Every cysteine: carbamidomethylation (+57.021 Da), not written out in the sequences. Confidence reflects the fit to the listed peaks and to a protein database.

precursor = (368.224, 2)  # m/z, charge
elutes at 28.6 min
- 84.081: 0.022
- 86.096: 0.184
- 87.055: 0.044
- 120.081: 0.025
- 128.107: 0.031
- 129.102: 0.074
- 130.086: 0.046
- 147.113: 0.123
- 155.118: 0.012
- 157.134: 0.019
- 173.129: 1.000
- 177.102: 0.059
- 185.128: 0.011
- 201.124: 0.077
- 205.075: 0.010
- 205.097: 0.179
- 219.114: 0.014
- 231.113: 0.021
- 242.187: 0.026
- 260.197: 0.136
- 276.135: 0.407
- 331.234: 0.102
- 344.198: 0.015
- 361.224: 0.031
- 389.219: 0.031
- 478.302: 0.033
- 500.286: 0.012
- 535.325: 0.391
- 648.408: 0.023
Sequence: SLGFALK, almost certain, 99%
Mods: none | Share of listed intensity explained: 94% | Bonds covered: 6 of 6 | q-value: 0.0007 | Residues whose order the peaks leave open: none
Peaks accounted for: 84.081 K-17 immonium | 86.096 L/I immonium | 120.081 F immonium | 129.102 y(1)-18 | 130.086 y(1)-17 | 147.113 y(1) | 157.134 internal-AL-28 | 173.129 a(2) | 177.102 internal-GF-28 | 185.128 internal-AL | 201.124 b(2) | 205.097 internal-GF | 219.114 internal-FA | 242.187 y(2)-18 | 260.197 y(2) | 276.135 internal-GFA | 331.234 y(3) | 389.219 internal-LGFA | 478.302 y(4) | 535.325 y(5) | 648.408 y(6)

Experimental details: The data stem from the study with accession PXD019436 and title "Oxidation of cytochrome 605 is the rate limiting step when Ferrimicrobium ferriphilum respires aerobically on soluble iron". The sample was obtained from Ferrimicrobium acidiphilum DSM 19497. Sample details: strain: DSM 19497; material: cells. Enzyme: trypsin. Which instrument and fragmentation? Orbitrap Fusion and HCD.